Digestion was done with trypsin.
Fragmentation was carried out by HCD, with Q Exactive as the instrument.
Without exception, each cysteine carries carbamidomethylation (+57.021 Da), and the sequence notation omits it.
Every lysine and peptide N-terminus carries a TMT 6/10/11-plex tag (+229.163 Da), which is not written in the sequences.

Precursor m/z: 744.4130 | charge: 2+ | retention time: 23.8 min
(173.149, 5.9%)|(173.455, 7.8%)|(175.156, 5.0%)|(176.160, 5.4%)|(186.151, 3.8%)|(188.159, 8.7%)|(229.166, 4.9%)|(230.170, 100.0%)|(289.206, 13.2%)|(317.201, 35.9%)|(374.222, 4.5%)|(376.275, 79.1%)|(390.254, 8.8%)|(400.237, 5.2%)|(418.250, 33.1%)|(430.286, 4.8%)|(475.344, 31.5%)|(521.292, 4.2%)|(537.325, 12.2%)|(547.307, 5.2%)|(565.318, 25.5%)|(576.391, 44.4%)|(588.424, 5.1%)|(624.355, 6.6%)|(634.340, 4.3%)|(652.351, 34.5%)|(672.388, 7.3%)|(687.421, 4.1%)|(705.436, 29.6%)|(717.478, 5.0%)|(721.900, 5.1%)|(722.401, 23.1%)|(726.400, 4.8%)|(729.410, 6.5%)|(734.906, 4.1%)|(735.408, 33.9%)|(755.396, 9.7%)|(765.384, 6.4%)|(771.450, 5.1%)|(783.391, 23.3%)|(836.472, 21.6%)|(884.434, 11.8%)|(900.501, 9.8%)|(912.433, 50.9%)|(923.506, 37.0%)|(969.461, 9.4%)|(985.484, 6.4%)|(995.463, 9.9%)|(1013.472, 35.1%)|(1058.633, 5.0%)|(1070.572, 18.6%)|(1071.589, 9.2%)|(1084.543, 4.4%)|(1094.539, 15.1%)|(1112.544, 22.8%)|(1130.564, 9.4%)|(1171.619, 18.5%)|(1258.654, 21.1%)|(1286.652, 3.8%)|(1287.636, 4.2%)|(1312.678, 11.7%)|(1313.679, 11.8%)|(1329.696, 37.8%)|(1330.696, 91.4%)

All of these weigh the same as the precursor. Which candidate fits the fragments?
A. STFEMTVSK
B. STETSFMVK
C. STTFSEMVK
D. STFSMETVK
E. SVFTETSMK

Pick D, STFSMETVK.

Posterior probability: 99%
Ion assignments: 230.170 is cleaved tag, 289.206 is a1+, 317.201 is b1+, 376.275 is y1+, 390.254 is a2+, 400.237 is b2-H2O+, 418.250 is b2+, 475.344 is y2+, 537.325 is a3+, 547.307 is b3-H2O+, 565.318 is b3+, 576.391 is y3+, 624.355 is a4+, 634.340 is b4-H2O+, 652.351 is b4+, 687.421 is y4-H2O+, 705.436 is y4+, 735.408 is precursor-H2O++, 755.396 is a5+, 765.384 is b5-H2O+, 783.391 is b5+, 836.472 is y5+, 884.434 is a6+, 912.433 is b6+, 923.506 is y6+, 985.484 is a7+, 995.463 is b7-H2O+, 1013.472 is b7+, 1070.572 is y7+, 1094.539 is b8-H2O+, 1112.544 is b8+, 1171.619 is y8+
Probably mixed in: SLGGQVEIVK (2+, m/z 744.46): 430.286 is b2+, 588.424 is y3+, 672.388 is b5+, 771.450 is b6+, 900.501 is b7+, 1058.633 is y8+